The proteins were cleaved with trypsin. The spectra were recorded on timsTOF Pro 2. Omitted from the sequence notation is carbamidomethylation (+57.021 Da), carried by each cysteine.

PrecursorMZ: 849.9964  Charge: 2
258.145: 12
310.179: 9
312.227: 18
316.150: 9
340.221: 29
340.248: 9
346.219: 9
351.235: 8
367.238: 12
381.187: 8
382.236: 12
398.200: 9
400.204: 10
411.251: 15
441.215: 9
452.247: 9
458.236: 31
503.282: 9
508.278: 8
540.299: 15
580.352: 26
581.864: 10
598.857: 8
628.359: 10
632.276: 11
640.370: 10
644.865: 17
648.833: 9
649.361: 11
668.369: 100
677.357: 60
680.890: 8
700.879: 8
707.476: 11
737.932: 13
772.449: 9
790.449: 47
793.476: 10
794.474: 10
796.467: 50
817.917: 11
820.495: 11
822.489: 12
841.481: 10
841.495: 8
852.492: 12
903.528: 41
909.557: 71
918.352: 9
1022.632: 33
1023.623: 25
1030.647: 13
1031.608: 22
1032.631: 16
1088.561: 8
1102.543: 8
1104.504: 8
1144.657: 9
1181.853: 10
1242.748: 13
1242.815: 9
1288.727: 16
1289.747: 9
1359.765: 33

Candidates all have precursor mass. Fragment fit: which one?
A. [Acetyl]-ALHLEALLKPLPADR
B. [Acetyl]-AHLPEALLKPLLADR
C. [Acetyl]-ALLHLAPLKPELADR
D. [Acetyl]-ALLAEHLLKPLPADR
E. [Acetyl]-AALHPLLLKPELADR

D

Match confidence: 0.99
Peak annotations: 312.227 -> a(3), 340.221 -> b(3), 441.215 -> y(4)-NH3, 458.236 -> y(4), 540.299 -> b(5), 580.352 -> y(10) 2+, 644.865 -> y(11) 2+, 649.361 -> a(6), 668.369 -> y(6), 677.357 -> b(6), 772.449 -> b(7)-H2O, 790.449 -> b(7), 793.476 -> y(14) 2+, 796.467 -> y(7), 841.481 -> precursor-NH3 2+, 903.528 -> b(8), 909.557 -> y(8), 1022.632 -> y(9), 1031.608 -> b(9), 1288.727 -> y(11), 1359.765 -> y(12)